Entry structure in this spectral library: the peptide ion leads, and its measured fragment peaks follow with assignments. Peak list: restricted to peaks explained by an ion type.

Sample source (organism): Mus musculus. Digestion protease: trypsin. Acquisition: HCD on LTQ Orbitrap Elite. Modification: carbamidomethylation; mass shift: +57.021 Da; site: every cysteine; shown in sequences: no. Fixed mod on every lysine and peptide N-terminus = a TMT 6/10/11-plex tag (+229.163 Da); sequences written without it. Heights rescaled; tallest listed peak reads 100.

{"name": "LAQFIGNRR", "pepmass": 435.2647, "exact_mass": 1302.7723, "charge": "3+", "ions": {"120.081": [100, "Imm-F"], "414.291": [80, "b2"], "542.351": [74, "b3"], "485.258": [73, "y4-17"], "175.119": [62, "y1"], "343.254": [48, "b1"], "230.170": [47, "whole tag"], "598.343": [29, "y5-17"], "101.071": [22, "Imm-Q"], "745.411": [20, "y6-17"], "112.087": [19, "Imm-R-17"], "502.285": [18, "y4"], "315.259": [18, "a1"], "514.355": [17, "a3"], "689.419": [16, "b4"], "481.271": [14, "y8^2"], "944.510": [14, "y8-17"], "200.103": [13, "internal-AQ"], "386.298": [11, "a2"], "661.424": [9, "a4"], "615.370": [9, "y5"], "428.236": [8, "y3-17"], "873.467": [8, "y7-17"], "328.173": [6, "internal-GNR"], "158.093": [6, "y1-17"], "381.722": [6, "y6^2"], "762.441": [5, "y6"], "347.171": [5, "internal-AQF"], "445.751": [5, "y7^2"], "672.392": [4, "b4-17"], "331.221": [4, "y2"], "308.187": [4, "y5^2"], "961.528": [4, "y8"], "172.072": [4, "internal-GN"], "157.108": [4, "y1-18"], "437.237": [4, "y7-17^2"], "314.194": [3, "y2-17"], "441.258": [3, "internal-IGNR"], "525.325": [2, "b3-17"]}}
ID confidence: 0.99

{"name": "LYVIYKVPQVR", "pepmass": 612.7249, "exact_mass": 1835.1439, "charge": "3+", "ions": {"230.171": [100, "whole tag"], "175.119": [34, "y1"], "136.076": [27, "Imm-Y"], "506.319": [23, "b2"], "605.388": [23, "b3"], "343.255": [22, "b1"], "499.299": [21, "y4"], "619.899": [20, "b6^2"], "315.260": [14, "a1"], "718.472": [14, "b4"], "482.273": [13, "y4-17"], "101.071": [9, "Imm-Q"], "598.368": [9, "y5"], "1118.692": [9, "y7"], "747.456": [9, "y10^2"], "1231.768": [8, "y8"], "669.433": [6, "b7^2"], "325.188": [6, "internal-VPQ"], "478.322": [6, "y6^2"], "634.415": [6, "internal-IYK"], "881.535": [6, "b5"], "158.093": [6, "y1-17"], "733.479": [6, "internal-VIYK"], "665.924": [5, "y9^2"], "577.395": [5, "a3"], "955.623": [5, "y6"], "1330.835": [4, "y9"], "112.087": [4, "Imm-R-17"], "274.190": [4, "y2"], "616.390": [4, "y8^2"], "376.225": [4, "internal-YVI"]}}
ID confidence: 0.99

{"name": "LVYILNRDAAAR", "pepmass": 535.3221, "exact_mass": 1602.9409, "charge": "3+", "ions": {"605.387": [100, "b3"], "175.119": [95, "y1"], "442.324": [91, "b2"], "230.171": [83, "whole tag"], "136.076": [77, "Imm-Y"], "388.231": [69, "y4"], "343.255": [49, "b1"], "869.461": [45, "y8-17"], "756.376": [39, "y7-17"], "718.471": [30, "b4"], "503.257": [26, "y5"], "1145.605": [24, "y10-17"], "982.546": [23, "y9-17"], "229.130": [23, "y2-17"], "112.087": [22, "Imm-R-17"], "608.868": [22, "b8^2"], "158.093": [21, "y1-17"], "315.260": [19, "a1"], "577.391": [16, "a3"], "631.854": [14, "y11^2 13C"], "631.354": [14, "y11^2"], "581.819": [13, "y10^2"], "263.139": [12, "internal-VY"], "642.334": [11, "y6-17"], "414.329": [11, "a2"], "235.144": [11, "internal-VY-28"], "115.087": [10, "internal-AA-28"], "317.195": [9, "y3"], "376.222": [8, "internal-VYI"], "679.903": [8, "b10^2"], "246.157": [8, "y2"], "486.233": [7, "y5-17"], "831.553": [6, "b5"], "300.166": [6, "y3-17"], "330.182": [6, "y6^2"], "886.488": [6, "y8"], "214.119": [5, "internal-AAA"], "143.081": [5, "internal-AA"], "371.203": [5, "y4-17"]}}
ID confidence: 0.99